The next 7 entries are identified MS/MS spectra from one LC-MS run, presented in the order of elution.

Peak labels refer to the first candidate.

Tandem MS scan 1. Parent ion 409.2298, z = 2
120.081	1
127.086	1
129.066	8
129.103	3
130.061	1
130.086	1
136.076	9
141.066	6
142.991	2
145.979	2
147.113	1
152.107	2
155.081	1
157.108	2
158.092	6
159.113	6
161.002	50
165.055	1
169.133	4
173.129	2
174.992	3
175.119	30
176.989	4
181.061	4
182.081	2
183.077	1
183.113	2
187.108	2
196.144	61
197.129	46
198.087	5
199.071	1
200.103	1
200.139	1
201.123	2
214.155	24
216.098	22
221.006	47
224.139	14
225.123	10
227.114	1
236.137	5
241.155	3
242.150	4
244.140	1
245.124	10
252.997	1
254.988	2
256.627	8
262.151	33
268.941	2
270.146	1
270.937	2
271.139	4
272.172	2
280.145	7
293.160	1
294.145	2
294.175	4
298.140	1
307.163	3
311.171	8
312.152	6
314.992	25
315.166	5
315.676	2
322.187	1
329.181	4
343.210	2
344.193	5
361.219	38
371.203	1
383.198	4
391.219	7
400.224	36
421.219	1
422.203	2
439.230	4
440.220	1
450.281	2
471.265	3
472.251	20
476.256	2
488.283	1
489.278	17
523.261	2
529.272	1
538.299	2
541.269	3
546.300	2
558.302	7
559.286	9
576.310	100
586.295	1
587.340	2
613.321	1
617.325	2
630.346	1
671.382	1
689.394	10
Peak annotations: 175.12 (y1 +R), 262.15 (y2 +S), 361.22 (y3 +V), 489.28 (y4 +Q), 576.31 (y5 +S), 689.39 (y6 +L), 242.15 (b2 +QL), 329.18 (b3 +S), 157.11 (y1-H2O), 158.09 (y1-NH3), 244.14 (y2-H2O), 245.12 (y2-NH3), 343.21 (y3-H2O), 344.19 (y3-NH3), 471.27 (y4-H2O), 472.25 (y4-NH3), 236.14 (y4-H2O++), 558.30 (y5-H2O), 559.29 (y5-NH3), 280.15 (y5-NH3++), 671.38 (y6-H2O), 224.14 (b2-H2O), 225.12 (b2-NH3), 311.17 (b3-H2O), 312.15 (b3-NH3), 439.23 (b4-H2O), 538.30 (b5-H2O), 214.16 (a2), 400.22 (precursor-H2O++), 159.11 (int VS-CO), 173.13 (int LS-CO), 183.11 (int LS-H2O), 187.11 (int VS), 198.09 (int SQ-H2O), 201.12 (int LS), 216.10 (int SQ), 315.17 (int SQV)
Candidate sequences:
  QLSQVSR (99%)
Intensity explained: 56%
Bond coverage: 6 of 6
Source protein: RRM domain-containing protein (PTSG_00905, F2TXU0)
Residues: 210-216
Order not shown by the fragments: none

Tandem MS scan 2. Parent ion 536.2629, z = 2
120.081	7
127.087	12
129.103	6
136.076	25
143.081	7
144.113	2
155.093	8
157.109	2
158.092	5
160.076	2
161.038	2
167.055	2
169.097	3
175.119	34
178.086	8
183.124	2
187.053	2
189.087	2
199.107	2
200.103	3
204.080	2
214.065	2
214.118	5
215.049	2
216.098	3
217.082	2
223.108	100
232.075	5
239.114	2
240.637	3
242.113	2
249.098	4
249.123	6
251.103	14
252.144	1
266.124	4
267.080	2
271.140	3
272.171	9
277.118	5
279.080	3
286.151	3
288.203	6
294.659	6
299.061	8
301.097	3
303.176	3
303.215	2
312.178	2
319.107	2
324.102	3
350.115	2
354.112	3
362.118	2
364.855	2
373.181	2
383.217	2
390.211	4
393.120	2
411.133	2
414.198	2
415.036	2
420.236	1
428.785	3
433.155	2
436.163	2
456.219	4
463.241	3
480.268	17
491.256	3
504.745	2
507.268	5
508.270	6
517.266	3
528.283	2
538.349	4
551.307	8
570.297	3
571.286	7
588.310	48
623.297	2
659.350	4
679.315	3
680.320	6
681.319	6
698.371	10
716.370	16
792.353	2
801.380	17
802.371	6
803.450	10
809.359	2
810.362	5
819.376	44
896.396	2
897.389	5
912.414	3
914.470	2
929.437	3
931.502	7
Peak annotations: 175.12 (y1 +R), 312.18 (y2 +H), 383.22 (y3 +A), 480.27 (y4 +P), 551.31 (y5 +A), 698.37 (y6 +F), 801.38 (y7 +C), 929.44 (y8 +Q), 143.08 (b2 +AA), 271.14 (b3 +Q), 157.11 (y1-H2O), 158.09 (y1-NH3), 463.24 (y4-NH3), 912.41 (y8-NH3), 120.08 (imm(F))
Candidate sequences:
  AAQCFAPAHR (90%)
Source protein: Dynein (PTSG_10104, F2UPH9)
Residues: 234-243

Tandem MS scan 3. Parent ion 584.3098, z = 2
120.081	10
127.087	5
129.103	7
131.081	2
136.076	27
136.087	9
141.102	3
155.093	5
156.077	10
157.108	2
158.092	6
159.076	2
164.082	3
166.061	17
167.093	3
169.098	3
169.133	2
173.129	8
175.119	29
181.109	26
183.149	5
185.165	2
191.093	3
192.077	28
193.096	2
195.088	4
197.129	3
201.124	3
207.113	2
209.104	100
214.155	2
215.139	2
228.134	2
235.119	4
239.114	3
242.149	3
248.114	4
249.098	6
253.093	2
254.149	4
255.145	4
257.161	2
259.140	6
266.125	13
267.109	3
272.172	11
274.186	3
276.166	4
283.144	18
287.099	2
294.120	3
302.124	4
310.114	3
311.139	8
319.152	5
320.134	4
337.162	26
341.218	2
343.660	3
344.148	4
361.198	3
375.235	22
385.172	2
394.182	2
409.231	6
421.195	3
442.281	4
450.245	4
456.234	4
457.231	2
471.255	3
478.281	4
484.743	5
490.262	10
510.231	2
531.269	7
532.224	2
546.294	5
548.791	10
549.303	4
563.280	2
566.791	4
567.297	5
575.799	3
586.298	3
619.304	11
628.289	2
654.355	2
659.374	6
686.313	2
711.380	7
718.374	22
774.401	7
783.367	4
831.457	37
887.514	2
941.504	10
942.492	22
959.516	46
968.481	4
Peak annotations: 175.12 (y1 +R), 276.17 (y2 +T), 375.24 (y3 +V), 490.26 (y4 +D), 619.30 (y5 +E), 718.37 (y6 +V), 831.46 (y7 +L), 959.52 (y8 +Q), 548.79 (y9++ +H), 209.10 (b2 +AH), 337.16 (b3 +Q), 450.25 (b4 +L), 157.11 (y1-H2O), 158.09 (y1-NH3), 259.14 (y2-NH3), 941.50 (y8-H2O), 942.49 (y8-NH3), 471.26 (y8-H2O++), 191.09 (b2-H2O), 319.15 (b3-H2O), 320.13 (b3-NH3), 181.11 (a2), 575.80 (precursor-NH3++), 173.13 (int VT-CO), 201.12 (int VT), 214.16 (int QL-CO), 242.15 (int QL), 266.13 (int HQ), 341.22 (int QLV), 344.15 (int VED), 457.23 (int LVED)
Candidate sequences:
  AHQLVEDVTR (99%)
Intensity explained: 56%
Bond coverage: 9 of 9
Source protein: Fibronectin type-III domain-containing protein (PTSG_08062, F2UHW2)
Residues: 246-255
Order not shown by the fragments: none

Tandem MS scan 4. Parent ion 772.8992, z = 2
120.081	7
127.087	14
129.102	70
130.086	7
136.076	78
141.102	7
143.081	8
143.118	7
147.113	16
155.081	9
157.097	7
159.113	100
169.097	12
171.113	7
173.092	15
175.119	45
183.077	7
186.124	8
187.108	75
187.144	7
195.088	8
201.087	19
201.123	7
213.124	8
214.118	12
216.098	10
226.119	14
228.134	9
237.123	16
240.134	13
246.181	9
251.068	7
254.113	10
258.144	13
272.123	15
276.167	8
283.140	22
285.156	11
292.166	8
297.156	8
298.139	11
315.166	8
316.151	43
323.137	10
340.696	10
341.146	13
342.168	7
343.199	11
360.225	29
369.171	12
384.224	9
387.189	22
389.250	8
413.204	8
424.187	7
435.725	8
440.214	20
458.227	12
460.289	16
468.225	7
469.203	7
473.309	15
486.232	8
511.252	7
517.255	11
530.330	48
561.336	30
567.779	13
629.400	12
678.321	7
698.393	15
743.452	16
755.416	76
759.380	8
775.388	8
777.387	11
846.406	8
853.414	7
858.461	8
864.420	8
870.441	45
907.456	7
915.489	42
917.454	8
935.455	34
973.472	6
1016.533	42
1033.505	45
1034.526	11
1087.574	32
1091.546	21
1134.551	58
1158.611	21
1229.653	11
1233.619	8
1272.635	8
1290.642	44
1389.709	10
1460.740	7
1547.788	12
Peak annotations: 147.11 (y1 +K), 246.18 (y2 +V), 360.23 (y3 +N), 473.31 (y4 +L), 530.33 (y5 +G), 629.40 (y6 +V), 743.45 (y7 +N), 858.46 (y8 +D), 915.49 (y9 +G), 1016.53 (y10 +T), 1087.57 (y11 +A), 1158.61 (y12 +A), 1229.65 (y13 +A), 187.11 (b2 +SV), 316.15 (b3 +E), 387.19 (b4 +A), 458.23 (b5 +A), 129.10 (y1-H2O), 130.09 (y1-NH3), 343.20 (y3-NH3), 169.10 (b2-H2O), 298.14 (b3-H2O), 369.17 (b4-H2O), 440.21 (b5-H2O), 511.25 (b6-H2O), 159.11 (a2), 214.12 (int AAA), 254.11 (int EAA-H2O), 272.12 (int EAA), 285.16 (int GLN), 315.17 (int AAAT), 384.22 (int NVGL)
Candidate sequences:
  SVEAAATGDNVGLNVK (99%)
Intensity explained: 43%
Bond coverage: 14 of 15
Source protein: Elongation factor 1 alpha long form (PTSG_02256, F2U1N5)
Residues: 315-330
Order not shown by the fragments: S1-V2

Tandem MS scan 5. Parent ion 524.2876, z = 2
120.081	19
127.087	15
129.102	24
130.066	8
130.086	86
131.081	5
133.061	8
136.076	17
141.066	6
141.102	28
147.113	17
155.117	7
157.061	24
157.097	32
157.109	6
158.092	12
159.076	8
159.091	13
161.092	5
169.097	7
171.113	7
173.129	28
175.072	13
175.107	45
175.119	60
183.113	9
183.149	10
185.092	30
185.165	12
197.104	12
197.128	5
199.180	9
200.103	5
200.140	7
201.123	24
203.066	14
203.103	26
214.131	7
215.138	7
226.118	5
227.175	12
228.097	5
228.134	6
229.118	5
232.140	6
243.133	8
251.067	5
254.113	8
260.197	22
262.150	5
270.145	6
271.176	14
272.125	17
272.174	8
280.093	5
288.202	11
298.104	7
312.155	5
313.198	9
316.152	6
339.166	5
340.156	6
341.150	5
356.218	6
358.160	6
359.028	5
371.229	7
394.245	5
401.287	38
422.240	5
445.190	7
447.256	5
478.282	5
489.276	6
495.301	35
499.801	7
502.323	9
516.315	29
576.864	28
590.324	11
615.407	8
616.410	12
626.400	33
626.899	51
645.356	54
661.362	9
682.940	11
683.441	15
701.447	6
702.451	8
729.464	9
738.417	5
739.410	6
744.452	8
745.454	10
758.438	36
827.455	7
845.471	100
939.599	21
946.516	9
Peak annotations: 175.12 (y1 +R), 288.20 (y2 +L), 401.29 (y3 +L), 516.32 (y4 +D), 645.36 (y5 +E), 758.44 (y6 +L), 845.47 (y7 +S), 946.52 (y8 +T), 203.10 (b2 +TT), 157.11 (y1-H2O), 158.09 (y1-NH3), 271.18 (y2-NH3), 827.46 (y7-H2O), 185.09 (b2-H2O), 272.13 (b3-H2O), 175.11 (a2), 358.16 (int LED), 445.19 (int SLED)
Candidate sequences:
  TTSLEDLLR (99%)
Intensity explained: 34%
Bond coverage: 8 of 8
Source protein: CMGC/GSK protein kinase (PTSG_07485, F2UIV3)
Residues: 303-311
Order not shown by the fragments: none

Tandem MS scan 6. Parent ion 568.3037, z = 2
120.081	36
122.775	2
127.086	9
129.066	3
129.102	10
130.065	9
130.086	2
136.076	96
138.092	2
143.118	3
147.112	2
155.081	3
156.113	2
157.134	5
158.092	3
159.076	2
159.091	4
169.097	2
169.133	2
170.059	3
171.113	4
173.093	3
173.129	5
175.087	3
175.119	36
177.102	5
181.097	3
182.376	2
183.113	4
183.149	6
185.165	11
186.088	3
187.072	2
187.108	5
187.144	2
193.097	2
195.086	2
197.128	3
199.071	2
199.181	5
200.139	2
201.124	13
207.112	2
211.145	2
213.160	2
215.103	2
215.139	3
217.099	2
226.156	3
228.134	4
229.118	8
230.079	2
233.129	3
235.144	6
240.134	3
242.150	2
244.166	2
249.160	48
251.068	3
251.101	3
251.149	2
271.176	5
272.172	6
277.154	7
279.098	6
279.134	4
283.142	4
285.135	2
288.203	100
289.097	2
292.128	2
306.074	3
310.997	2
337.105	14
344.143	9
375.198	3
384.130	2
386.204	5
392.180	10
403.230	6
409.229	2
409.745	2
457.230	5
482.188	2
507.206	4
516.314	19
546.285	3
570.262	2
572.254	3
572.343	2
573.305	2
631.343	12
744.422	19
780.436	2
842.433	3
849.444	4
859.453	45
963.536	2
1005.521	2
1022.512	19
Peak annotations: 175.12 (y1 +R), 288.20 (y2 +I), 403.23 (y3 +D), 516.31 (y4 +I), 631.34 (y5 +D), 744.42 (y6 +L), 859.45 (y7 +D), 1022.51 (y8 +Y), 277.15 (b2 +IY), 392.18 (b3 +D), 158.09 (y1-NH3), 271.18 (y2-NH3), 386.20 (y3-NH3), 842.43 (y7-NH3), 249.16 (a2), 201.12 (int DL-CO), 229.12 (int DL), 251.10 (int YD-CO), 279.10 (int YD), 344.14 (int DLD), 457.23 (int DLDI), 507.21 (int YDLD), 136.08 (imm(Y))
Candidate sequences:
  IYDLDIDIR (99%)
Intensity explained: 63%
Bond coverage: 8 of 8
Source protein: guanylate cyclase (PTSG_01941, F2TZE3)
Residues: 156-164
Order not shown by the fragments: none

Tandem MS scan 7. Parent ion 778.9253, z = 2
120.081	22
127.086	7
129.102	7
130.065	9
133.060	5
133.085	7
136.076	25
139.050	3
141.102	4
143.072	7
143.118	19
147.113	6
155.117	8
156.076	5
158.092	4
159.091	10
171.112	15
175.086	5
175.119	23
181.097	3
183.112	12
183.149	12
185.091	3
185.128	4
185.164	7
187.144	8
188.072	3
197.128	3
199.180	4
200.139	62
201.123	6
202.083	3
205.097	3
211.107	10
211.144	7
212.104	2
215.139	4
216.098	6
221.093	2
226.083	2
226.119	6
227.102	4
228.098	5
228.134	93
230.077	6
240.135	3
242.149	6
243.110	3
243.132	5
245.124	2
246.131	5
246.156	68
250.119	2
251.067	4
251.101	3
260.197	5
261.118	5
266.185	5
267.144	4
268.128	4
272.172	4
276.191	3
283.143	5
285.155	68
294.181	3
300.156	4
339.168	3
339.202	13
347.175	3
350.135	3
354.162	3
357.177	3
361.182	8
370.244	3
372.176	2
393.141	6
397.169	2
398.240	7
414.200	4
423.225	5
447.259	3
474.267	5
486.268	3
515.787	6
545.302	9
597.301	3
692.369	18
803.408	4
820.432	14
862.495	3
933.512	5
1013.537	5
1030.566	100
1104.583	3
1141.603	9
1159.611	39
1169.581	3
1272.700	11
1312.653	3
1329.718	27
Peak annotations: 175.12 (y1 +R), 246.16 (y2 +A), 361.18 (y3 +D), 474.27 (y4 +L), 545.30 (y5 +A), 692.37 (y6 +F), 820.43 (y7 +Q), 933.51 (y8 +I), 1030.57 (y9 +P), 515.79 (y9++), 1159.61 (y10 +E), 1272.70 (y11 +I), 1329.72 (y12 +G), 228.13 (b2 +NL), 285.16 (b3 +G), 398.24 (b4 +I), 158.09 (y1-NH3), 803.41 (y7-NH3), 1013.54 (y9-NH3), 1141.60 (y10-H2O), 211.11 (b2-NH3), 267.14 (b3-H2O), 268.13 (b3-NH3), 200.14 (a2), 370.24 (a4), 143.12 (int LG-CO), 171.11 (int LG), 183.15 (int PI-CO), 185.13 (int AL), 211.14 (int PI), 215.14 (int IE-CO), 227.10 (int EP), 242.15 (int IQ), 243.13 (int IE), 300.16 (int GIE), 339.20 (int PIQ), 486.27 (int PIQF), 120.08 (imm(F))
Candidate sequences:
  NLGIEPIQFALDAR (99%)
Intensity explained: 71%
Bond coverage: 12 of 13
Source protein: Uncharacterized protein (PTSG_10071, F2UPE6)
Residues: 727-740
Order not shown by the fragments: N1-L2

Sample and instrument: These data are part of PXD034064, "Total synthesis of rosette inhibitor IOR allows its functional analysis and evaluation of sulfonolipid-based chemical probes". The study examines the function and protein binding partners of the bacterial sulfonolipid IOR-1A, an inhibitor of rosette formation in the choanoflagellate Salpingoeca rosetta. Synthetic photoaffinity IOR probes were applied to live cells or lysates of S. rosetta and of the bacteria Algoriphagus machipongonensis and Echinicola pacifica. After UV crosslinking, probe-bound proteins were enriched and identified by chemical proteomics. Cleavage enzyme: trypsin.